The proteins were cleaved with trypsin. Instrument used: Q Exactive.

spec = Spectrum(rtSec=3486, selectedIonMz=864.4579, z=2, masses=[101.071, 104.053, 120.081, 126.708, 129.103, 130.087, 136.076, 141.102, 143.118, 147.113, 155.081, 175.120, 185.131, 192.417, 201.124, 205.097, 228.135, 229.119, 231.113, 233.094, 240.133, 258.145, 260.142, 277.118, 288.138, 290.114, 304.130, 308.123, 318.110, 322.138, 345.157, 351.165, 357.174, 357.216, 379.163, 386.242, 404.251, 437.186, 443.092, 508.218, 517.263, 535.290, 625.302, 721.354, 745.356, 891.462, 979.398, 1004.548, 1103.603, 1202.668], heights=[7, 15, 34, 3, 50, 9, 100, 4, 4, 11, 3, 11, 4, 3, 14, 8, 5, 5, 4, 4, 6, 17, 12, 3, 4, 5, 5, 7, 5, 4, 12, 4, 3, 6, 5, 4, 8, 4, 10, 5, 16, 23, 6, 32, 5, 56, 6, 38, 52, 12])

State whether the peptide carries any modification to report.
No reportable modification.

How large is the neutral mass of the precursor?
The neutral mass is 1726.901 Da, from (m/z − 1.00728) × 2.

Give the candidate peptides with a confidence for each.
FGYSAVVLGLGEMKEK
Conf.: 99%
Lower-ranked matches: nothing close

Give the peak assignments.
* 136.08 = imm(Y)
* 891.46 = y8
* 1103.60 = y10
* 129.10 = y1-H2O
* 1004.55 = y9
* 120.08 = imm(F)
* 721.35 = y6
* 535.29 = y4
* 258.15 = y2-H2O
* 104.05 = imm(M)
* 260.14 = int(MK)
* 1202.67 = y11
* 147.11 = y1
* 130.09 = y1-NH3
* 404.25 = y3
* 205.10 = b2
* 308.12 = int(GYS)
* 625.30 = b6
* 357.22 = int(SAVV)
* 304.13 = int(YSA-H2O)
* 508.22 = b5-H2O
* 379.16 = int(GYSA)
* 228.14 = int(GLG)
* 318.11 = int(GEM)
* 290.11 = int(GYS-H2O)
* 437.19 = b4-H2O
* 322.14 = int(YSA)
* 386.24 = y3-H2O
* 357.17 = int(GLGE)

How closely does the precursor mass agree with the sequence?
The m/z should be 864.4555 in theory, so the error is +2.8 ppm.

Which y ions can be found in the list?
y1, y3, y4, y6, y8, y9, y10 and y11.